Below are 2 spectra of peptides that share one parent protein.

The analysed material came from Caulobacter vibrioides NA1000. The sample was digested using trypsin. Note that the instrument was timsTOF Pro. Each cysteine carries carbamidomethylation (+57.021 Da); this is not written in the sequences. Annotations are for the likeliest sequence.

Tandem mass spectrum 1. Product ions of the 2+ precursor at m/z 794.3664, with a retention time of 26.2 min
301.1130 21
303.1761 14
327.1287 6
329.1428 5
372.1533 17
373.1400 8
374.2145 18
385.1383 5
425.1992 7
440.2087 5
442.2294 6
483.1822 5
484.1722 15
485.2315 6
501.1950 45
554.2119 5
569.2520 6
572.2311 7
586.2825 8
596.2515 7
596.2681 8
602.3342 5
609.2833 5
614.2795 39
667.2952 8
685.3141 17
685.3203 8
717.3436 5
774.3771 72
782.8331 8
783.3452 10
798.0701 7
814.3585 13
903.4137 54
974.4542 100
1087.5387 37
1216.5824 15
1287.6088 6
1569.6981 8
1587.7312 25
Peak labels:
y_3 +AGR	303.1761
y_4 +A	374.2145
y_6 +DI	602.3342
y_7 +D	717.3436
y_8 +G	774.3771
y_9 +E	903.4137
y_10 +A	974.4542
y_11 +I	1087.5387
y_12 +E	1216.5824
y_13 +A	1287.6088
b_3 +GDQ	301.1130
b_4 +A	372.1533
b_5 +E	501.1950
b_6 +I	614.2795
b_7 +A	685.3141
b_8 +E	814.3585
b_5-18	483.1822
b_5-17	484.1722
b_6-18	596.2681
b_7-18	667.2952
a_6	586.2825
p	1587.7312
int QAE	329.1428
int QAEI	442.2294
Proposed peptide: GDQAEIAEGDDIAAGR
Posterior probability: 99%
Other possibilities: -

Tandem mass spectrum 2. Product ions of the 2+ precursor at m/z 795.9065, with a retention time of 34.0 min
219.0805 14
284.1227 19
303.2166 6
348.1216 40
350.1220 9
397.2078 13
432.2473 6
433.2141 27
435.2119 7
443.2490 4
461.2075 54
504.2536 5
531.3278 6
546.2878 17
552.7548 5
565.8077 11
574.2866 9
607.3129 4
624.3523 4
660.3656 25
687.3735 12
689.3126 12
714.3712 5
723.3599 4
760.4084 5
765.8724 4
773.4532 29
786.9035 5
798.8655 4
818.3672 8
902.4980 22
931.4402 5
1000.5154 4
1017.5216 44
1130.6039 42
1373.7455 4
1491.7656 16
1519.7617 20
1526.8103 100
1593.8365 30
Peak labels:
y_2 +KR	303.2166
y_4 +VE	531.3278
y_5 +E	660.3656
y_6 +L	773.4532
y_7 +E	902.4980
y_8 +D	1017.5216
y_9 +I	1130.6039
y_9^2	565.8077
y_12 +M(ox)EI	1519.7617
b_2 +AM(ox)	219.0805
b_3 +E	348.1216
b_4 +I	461.2075
b_5 +I	574.2866
b_6 +D	689.3126
b_7 +E	818.3672
b_8 +L	931.4402
b_3-64	284.1227
b_4-64	397.2078
a_4	433.2141
p-18^2	786.9035
Proposed peptide: AM(ox)EIIDELEVEKR
Posterior probability: 99%
Other possibilities: -

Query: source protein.
Anthranilate synthase component 1 (trpE, A0A0H3C9J6).

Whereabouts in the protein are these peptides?
GDQAEIAEGDDIAAGR (77-92), AMEIIDELEVEKR (429-441).

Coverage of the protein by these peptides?
29 of its 513 residues (6%).